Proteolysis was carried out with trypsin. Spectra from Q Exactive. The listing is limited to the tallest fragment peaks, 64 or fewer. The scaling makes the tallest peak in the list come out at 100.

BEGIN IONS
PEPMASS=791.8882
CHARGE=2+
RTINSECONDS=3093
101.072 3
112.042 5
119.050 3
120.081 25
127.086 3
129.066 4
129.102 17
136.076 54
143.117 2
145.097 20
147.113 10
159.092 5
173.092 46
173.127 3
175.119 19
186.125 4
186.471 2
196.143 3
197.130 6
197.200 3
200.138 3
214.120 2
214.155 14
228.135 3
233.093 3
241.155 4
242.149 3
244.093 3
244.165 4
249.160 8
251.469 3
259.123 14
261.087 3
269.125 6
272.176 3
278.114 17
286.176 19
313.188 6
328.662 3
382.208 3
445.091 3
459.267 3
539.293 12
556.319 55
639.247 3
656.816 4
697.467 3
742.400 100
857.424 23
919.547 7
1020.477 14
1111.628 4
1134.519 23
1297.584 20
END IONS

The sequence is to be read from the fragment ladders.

The precursor has m/z 791.8882 and charge 2+, which gives a neutral mass of 1581.762 Da.

From a start of water plus a proton (19.018), the y ions read from the C-terminal end:
y1 175.119: +156.101 = R
y 459.267: +284.148 = a gap (could be Q + R, in either order)
y 556.319: +97.052 = P
y 742.400: +186.081 = W
y 857.424: +115.024 = D
y 1020.477: +163.053 = Y
y 1134.519: +114.042 = N
y 1297.584: +163.065 = Y
Between the last y ion and the whole peptide (MH+): 285.19 = unidentified residues

b series from the N-terminal end, starting value H+ (1.007):
b2 173.092: +172.085 = a gap (could be A + T, in either order)
b3 286.176: +113.084 = L/I

That gives (172.085 Da)LYNYDWP(284.148 Da)R; these steps do not settle the rest. Read L as L or I.

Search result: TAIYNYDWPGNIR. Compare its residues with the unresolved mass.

Gap 172.085 -> TA (172.085)
Gap 284.148 -> GNI (284.148)
Peptide mass: 1581.758 Da (calculated).

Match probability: 0.99
Explained peaks: 175.119 -> y(1), 459.267 -> y(4), 556.319 -> y(5), 742.400 -> y(6), 857.424 -> y(7), 1020.477 -> y(8), 1134.519 -> y(9), 1297.584 -> y(10), 173.092 -> b(2), 286.176 -> b(3), 539.293 -> y(5)-NH3, 145.097 -> a(2), 200.138 -> int(NI-CO), 228.135 -> int(NI), 269.125 -> int(PGN), 278.114 -> int(YN), 382.208 -> int(PGNI), 136.076 -> Imm-Y, 159.092 -> Imm-W